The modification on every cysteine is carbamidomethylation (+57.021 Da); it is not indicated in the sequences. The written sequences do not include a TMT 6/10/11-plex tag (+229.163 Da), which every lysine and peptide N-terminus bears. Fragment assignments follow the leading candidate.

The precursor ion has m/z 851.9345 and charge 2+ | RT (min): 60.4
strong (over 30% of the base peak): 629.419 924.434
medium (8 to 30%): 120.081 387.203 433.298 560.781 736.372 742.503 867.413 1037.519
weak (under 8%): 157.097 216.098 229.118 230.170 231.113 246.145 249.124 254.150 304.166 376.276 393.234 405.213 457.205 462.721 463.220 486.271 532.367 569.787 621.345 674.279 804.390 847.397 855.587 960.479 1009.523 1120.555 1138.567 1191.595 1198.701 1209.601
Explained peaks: 246.145 y2 +NL; 393.234 b1 +Y; 621.345 b3 +VE; 736.372 b4 +D; 867.413 b5 +M; 924.434 b6 +G; 1037.519 b7 +L; 1138.567 b8 +T; 1209.601 b9 +A; 229.118 y2-17; 1120.555 b8-18; 1191.595 b9-18; 1009.523 a7; 120.081 imm. F; 230.170 cleaved tag
Top candidate: YVEDMGLTAFTNL
Confidence in the match: very high
Other possibilities: none
Mods: only the fixed ones; Elemental formula: C74[13C]4H120N15[15N]O24S; Mass error: +3.4 ppm; Matched intensity: 35%; Backbone bonds with an ion: 9 of 12; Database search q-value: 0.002; Specificity: one end was not made by the enzyme; Order not fixed by the main ion series: V2-E3, F10-T11, N12-L13

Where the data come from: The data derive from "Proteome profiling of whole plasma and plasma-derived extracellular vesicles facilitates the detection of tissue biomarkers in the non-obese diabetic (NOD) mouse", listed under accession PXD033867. Sample origin: Mus musculus. Protease used: trypsin. MS2 spectra: HCD, acquired on Q Exactive HF.